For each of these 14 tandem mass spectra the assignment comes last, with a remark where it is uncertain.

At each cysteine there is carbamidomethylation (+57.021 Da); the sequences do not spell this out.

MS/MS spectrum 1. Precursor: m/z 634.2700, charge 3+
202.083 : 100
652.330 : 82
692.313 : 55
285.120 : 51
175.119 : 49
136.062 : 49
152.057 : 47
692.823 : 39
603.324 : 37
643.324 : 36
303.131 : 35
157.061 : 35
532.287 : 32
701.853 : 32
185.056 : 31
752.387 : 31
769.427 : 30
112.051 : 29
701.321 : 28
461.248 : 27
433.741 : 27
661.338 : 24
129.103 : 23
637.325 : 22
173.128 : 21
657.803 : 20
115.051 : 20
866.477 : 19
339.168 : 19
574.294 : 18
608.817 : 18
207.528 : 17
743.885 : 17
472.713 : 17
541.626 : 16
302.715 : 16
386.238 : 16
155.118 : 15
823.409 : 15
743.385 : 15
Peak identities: [(175.119, "y1"), (185.056, "b2-NH3"), (202.083, "b2"), (285.120, "b3-H2O"), (303.131, "b3"), (461.248, "y4"), (532.287, "y5"), (603.324, "y6"), (657.803, "y12-H3PO4^2"), (701.321, "y13-H3PO4^2"), (823.409, "y8")]
Putative peptide: SNTVSS(ph)VRS(ph)GYAASAQR - likely; or SNTVS(ph)SVRS(ph)GYAASAQR - long shot; or SNTVS(ph)S(ph)VRSGYAASAQR - long shot
These differ only in where the modification sits.

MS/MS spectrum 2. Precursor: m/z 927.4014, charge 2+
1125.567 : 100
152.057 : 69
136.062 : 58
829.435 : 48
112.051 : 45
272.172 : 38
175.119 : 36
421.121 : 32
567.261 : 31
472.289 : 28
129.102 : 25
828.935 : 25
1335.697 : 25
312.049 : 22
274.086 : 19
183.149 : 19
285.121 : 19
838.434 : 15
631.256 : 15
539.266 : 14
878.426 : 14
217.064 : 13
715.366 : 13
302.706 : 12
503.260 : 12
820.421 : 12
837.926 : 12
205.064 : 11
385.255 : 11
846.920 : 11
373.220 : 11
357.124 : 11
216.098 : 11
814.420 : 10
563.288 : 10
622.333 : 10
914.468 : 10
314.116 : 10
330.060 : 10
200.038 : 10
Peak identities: [(175.119, "y1"), (205.064, "b2"), (272.172, "y2"), (274.086, "b3-H3PO4"), (373.220, "y3"), (421.121, "b4-H3PO4"), (472.289, "y4"), (563.288, "y11^2"), (631.256, "b6-H3PO4"), (715.366, "y7"), (914.468, "y9"), (1125.567, "y11"), (1335.697, "y13")]
Putative peptide: GM(ox)S(ph)M(ox)PIPNAQGADVTPR - near certain

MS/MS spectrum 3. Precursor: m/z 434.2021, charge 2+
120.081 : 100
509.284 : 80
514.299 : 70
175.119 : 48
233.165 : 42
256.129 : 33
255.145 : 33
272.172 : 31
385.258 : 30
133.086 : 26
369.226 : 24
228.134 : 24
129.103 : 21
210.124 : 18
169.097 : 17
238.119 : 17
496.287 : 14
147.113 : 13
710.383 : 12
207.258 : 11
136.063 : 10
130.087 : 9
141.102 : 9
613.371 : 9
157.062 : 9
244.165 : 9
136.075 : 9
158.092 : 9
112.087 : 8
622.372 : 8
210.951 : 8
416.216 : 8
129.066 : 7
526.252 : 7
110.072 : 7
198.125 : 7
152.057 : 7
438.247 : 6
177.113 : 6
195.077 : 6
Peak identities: [(112.087, "immonium R-NH3"), (157.062, "b2-H3PO4"), (158.092, "y1-NH3"), (175.119, "y1"), (255.145, "y2-NH3"), (256.129, "b3-H3PO4"), (272.172, "y2"), (385.258, "y3"), (496.287, "y4-H2O"), (514.299, "y4"), (613.371, "y5")]
Putative peptide: SS(ph)VELPR - likely; or S(ph)SVELPR - long shot
These differ only in where the modification sits.

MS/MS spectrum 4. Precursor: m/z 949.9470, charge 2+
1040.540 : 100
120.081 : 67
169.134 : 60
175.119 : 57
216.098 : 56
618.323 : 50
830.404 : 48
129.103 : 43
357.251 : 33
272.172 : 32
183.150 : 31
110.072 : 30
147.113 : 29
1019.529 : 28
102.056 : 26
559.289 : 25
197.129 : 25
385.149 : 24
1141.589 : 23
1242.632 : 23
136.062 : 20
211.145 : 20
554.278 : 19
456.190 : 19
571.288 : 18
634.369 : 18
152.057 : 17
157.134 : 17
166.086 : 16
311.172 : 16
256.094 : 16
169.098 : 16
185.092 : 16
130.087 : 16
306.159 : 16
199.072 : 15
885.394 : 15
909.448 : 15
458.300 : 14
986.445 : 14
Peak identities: [(120.081, "immonium F"), (175.119, "y1"), (272.172, "y2"), (559.289, "b6-H3PO4"), (618.323, "y6"), (830.404, "y8"), (1040.540, "y10"), (1141.589, "y11"), (1242.632, "y12")]
Putative peptide: LSFGT(ph)ATTPLPDASSTPR - likely; or LS(ph)FGTATTPLPDASSTPR - long shot
These differ only in where the modification sits.

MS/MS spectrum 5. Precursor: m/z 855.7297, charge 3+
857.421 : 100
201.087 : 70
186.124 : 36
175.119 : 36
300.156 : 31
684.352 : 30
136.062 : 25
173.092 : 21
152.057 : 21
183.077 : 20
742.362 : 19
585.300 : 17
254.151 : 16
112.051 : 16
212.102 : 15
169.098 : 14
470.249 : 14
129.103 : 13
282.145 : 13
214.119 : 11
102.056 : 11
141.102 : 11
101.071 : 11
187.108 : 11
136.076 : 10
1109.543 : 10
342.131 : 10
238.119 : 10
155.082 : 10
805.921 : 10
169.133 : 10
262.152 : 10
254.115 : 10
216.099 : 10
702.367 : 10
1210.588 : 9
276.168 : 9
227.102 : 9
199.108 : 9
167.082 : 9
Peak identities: [(101.071, "immonium Q"), (102.056, "a1"), (173.092, "a2"), (175.119, "y1"), (183.077, "b2-H2O"), (201.087, "b2"), (216.099, "int. AGS"), (282.145, "b3-H2O"), (300.156, "b3"), (470.249, "y4"), (742.362, "y7"), (1109.543, "y11-H3PO4"), (1210.588, "y12-H3PO4")]
Putative peptide: EAVLANTQAGSSQTAS(ph)LNGTNGTHR - likely

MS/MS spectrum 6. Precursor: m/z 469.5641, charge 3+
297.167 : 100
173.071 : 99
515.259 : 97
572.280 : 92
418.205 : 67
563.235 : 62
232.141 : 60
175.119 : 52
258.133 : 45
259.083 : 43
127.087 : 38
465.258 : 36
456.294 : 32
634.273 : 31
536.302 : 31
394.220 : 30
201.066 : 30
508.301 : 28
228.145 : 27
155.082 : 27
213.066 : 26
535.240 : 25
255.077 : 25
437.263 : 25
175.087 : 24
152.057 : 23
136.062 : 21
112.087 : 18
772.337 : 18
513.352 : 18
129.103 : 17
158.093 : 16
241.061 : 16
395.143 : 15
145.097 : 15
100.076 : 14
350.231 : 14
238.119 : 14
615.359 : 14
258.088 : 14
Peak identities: [(112.087, "immonium R-NH3"), (145.097, "a2"), (155.082, "b2-H2O"), (158.093, "y1-NH3"), (175.119, "y1"), (228.145, "y2-H2O"), (456.294, "y4")]
Putative peptide: ATSRPSS(ph)PSPLAR - long shot; or ATSRPSSPS(ph)PLAR - long shot; or ATSRPS(ph)SPSPLAR - long shot
These differ only in where the modification sits.

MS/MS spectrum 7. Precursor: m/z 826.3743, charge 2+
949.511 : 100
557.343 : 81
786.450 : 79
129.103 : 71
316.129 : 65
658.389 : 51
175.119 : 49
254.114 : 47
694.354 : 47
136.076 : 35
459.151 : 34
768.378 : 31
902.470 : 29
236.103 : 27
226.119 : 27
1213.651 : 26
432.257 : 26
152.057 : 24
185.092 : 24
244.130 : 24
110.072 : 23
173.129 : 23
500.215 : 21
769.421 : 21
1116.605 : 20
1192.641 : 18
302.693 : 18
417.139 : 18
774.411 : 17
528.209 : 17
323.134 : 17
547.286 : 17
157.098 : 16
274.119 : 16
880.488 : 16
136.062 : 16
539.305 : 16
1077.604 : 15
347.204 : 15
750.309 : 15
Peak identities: [(136.076, "immonium Y"), (175.119, "y1"), (347.204, "y3"), (539.305, "y9^2"), (557.343, "y5"), (658.389, "y6"), (769.421, "y7-NH3"), (786.450, "y7"), (949.511, "y8"), (1077.604, "y9"), (1192.641, "y10")]
Putative peptide: (ac)-S(ph)SYDKYQTPLATR - likely; or (ac)-SS(ph)YDKYQTPLATR - long shot
These differ only in where the modification sits.

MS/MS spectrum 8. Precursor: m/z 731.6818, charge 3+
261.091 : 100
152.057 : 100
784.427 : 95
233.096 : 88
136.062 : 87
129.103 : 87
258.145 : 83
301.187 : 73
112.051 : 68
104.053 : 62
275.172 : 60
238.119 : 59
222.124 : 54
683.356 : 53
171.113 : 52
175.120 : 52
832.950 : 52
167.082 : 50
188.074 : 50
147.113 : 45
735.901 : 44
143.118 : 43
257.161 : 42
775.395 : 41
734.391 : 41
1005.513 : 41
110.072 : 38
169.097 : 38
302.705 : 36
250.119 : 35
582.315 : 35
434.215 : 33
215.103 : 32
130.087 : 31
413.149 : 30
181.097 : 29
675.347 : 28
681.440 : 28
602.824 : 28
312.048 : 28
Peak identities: [(104.053, "immonium M"), (129.103, "y1-H2O"), (130.087, "y1-NH3"), (147.113, "y1"), (233.096, "a2"), (257.161, "y2-H2O"), (258.145, "y2-NH3"), (261.091, "b2"), (275.172, "y2"), (735.901, "y14^2"), (784.427, "y15^2"), (832.950, "y16^2")]
Putative peptide: MEST(ph)PPPATRVPTSTVADQK - toss-up; or MES(ph)TPPPATRVPTSTVADQK - long shot
These differ only in where the modification sits.

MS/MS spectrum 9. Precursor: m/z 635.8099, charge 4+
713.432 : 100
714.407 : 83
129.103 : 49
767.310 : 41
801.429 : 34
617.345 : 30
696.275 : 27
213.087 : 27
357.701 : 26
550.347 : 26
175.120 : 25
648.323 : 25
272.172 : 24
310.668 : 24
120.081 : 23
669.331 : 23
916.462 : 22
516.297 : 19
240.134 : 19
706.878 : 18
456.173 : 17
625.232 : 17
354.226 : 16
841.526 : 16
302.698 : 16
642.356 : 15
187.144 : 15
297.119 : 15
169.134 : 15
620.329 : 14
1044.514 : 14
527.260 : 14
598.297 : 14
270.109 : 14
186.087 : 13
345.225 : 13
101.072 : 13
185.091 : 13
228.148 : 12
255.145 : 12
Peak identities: [(101.072, "immonium Q"), (175.120, "y1"), (228.148, "b2"), (345.225, "y3"), (527.260, "b5-H3PO4"), (598.297, "b6-H3PO4"), (625.232, "b5"), (642.356, "y12^2"), (669.331, "b7-H3PO4"), (696.275, "b6"), (706.878, "y13^2"), (713.432, "y7"), (767.310, "b7"), (841.526, "y8")]
Putative peptide: RAT(ph)TDAAM(ox)TLEEGQQKPTGILGR - toss-up; or RATT(ph)DAAM(ox)TLEEGQQKPTGILGR - long shot
These differ only in where the modification sits.

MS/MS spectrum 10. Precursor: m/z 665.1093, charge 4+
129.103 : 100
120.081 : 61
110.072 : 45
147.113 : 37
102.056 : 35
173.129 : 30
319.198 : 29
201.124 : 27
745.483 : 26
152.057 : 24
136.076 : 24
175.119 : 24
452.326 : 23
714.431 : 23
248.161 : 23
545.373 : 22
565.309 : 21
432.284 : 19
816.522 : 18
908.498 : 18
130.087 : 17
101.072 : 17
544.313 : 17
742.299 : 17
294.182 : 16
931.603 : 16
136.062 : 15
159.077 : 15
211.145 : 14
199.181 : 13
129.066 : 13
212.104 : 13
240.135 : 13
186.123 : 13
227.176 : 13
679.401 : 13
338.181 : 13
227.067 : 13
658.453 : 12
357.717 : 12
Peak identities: [(102.056, "immonium E"), (129.103, "y1-H2O"), (130.087, "y1-NH3"), (147.113, "y1"), (173.129, "a2"), (201.124, "b2"), (212.104, "int. PGG"), (248.161, "y2"), (319.198, "y3"), (432.284, "y4"), (452.326, "int. IKPL"), (545.373, "y5"), (658.453, "y6"), (679.401, "b15-H3PO4^2"), (745.483, "y7"), (816.522, "y8"), (931.603, "b9-H3PO4")]
Putative peptide: ISPS(ph)IKPLLPGGSAGAEDAASILLATK - toss-up; or IS(ph)PSIKPLLPGGSAGAEDAASILLATK - long shot; or ISPSIKPLLPGGS(ph)AGAEDAASILLATK - long shot
These differ only in where the modification sits.

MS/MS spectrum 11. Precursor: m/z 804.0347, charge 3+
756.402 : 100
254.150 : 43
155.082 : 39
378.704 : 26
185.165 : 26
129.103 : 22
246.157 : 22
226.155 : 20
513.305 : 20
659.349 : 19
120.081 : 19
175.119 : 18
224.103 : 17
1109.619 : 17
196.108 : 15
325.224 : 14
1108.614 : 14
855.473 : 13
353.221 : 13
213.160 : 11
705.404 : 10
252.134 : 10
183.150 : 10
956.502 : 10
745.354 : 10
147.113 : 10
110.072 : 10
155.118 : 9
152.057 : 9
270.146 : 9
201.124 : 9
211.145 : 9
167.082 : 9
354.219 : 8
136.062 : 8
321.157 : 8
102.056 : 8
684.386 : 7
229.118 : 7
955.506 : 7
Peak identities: [(102.056, "immonium E"), (120.081, "immonium F"), (129.103, "y1-H2O"), (147.113, "y1"), (513.305, "y5"), (956.502, "y9")]
Putative peptide: AST(ph)PDKQPPSSFMLENSPPATK - long shot; or AS(ph)TPDKQPPSSFMLENSPPATK - long shot; or ASTPDKQPPSS(ph)FMLENSPPATK - long shot; or ASTPDKQPPS(ph)SFMLENSPPATK - long shot
These differ only in where the modification sits.

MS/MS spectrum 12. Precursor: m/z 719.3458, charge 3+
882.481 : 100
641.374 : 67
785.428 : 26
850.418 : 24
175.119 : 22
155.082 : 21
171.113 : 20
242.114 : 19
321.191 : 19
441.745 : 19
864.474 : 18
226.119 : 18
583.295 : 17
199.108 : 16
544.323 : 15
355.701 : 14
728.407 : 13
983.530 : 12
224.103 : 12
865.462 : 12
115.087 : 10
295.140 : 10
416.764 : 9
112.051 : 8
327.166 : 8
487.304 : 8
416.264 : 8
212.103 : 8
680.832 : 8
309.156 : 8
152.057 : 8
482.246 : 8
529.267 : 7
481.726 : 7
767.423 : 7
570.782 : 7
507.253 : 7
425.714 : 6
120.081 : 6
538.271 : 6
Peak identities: [(155.082, "int. PG"), (171.113, "a2"), (175.119, "y1"), (199.108, "b2"), (212.103, "int. PN"), (224.103, "int. PGS-H2O"), (226.119, "int. PQ"), (242.114, "int. PGS"), (295.140, "b3-H2O"), (309.156, "int. PQT-H2O"), (321.191, "y6^2"), (327.166, "int. PQT"), (355.701, "y7-H2O^2"), (416.264, "y3"), (425.714, "b8-H3PO4^2"), (441.745, "y9^2"), (482.246, "int. PNNR"), (487.304, "y4"), (538.271, "b10-H3PO4^2"), (544.323, "y5"), (583.295, "b5"), (641.374, "y6"), (728.407, "y7"), (767.423, "y8-H2O"), (785.428, "y8"), (850.418, "b8-H3PO4"), (864.474, "y9-H2O"), (865.462, "y9-NH3"), (882.481, "y9"), (983.530, "y10")]
Putative peptide: TPNNRPTS(ph)PQTPGSPGALQR - likely; or TPNNRPT(ph)SPQTPGSPGALQR - long shot
These differ only in where the modification sits.

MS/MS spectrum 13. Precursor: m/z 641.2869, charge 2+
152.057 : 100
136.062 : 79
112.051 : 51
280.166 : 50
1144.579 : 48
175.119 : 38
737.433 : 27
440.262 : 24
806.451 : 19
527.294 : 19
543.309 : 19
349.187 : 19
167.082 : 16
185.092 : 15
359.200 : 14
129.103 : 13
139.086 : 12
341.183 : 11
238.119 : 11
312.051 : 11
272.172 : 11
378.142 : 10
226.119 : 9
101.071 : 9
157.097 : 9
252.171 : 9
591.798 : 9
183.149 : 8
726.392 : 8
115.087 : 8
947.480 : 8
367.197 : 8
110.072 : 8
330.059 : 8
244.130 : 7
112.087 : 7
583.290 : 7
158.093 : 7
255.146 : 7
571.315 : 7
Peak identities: [(112.087, "immonium R-NH3"), (158.093, "y1-NH3"), (167.082, "b2-H3PO4"), (175.119, "y1"), (255.146, "y5-H2O^2"), (280.166, "b3-H3PO4"), (378.142, "b3"), (440.262, "y4"), (527.294, "y5"), (737.433, "y7"), (806.451, "y8-H3PO4")]
Putative peptide: S(ph)PIS(ph)PISPPAR - near certain

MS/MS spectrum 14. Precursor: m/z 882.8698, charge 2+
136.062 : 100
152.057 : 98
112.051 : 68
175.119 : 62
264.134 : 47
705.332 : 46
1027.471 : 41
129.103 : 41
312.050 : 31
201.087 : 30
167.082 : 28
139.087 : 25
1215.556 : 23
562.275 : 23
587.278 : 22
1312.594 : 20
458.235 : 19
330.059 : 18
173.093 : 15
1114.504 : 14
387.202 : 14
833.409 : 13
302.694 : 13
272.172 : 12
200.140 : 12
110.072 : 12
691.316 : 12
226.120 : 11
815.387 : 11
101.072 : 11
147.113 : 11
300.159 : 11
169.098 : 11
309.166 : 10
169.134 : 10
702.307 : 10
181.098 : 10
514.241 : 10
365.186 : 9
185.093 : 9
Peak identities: [(175.119, "y1"), (387.202, "y3"), (458.235, "y4"), (514.241, "y9^2"), (587.278, "y5"), (702.307, "y6"), (705.332, "y13^2"), (815.387, "y7"), (1027.471, "y9"), (1114.504, "y10"), (1215.556, "y11"), (1312.594, "y12")]
Putative peptide: TSS(ph)PPTSPDIDEAPDR - toss-up; or TS(ph)SPPTSPDIDEAPDR - long shot; or T(ph)SSPPTSPDIDEAPDR - long shot
These differ only in where the modification sits.

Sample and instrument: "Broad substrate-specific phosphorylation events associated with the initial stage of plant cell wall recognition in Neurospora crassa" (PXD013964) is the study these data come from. The sample analysed here came from Neurospora crassa. Digested with trypsin. Note that the instrument was Q Exactive.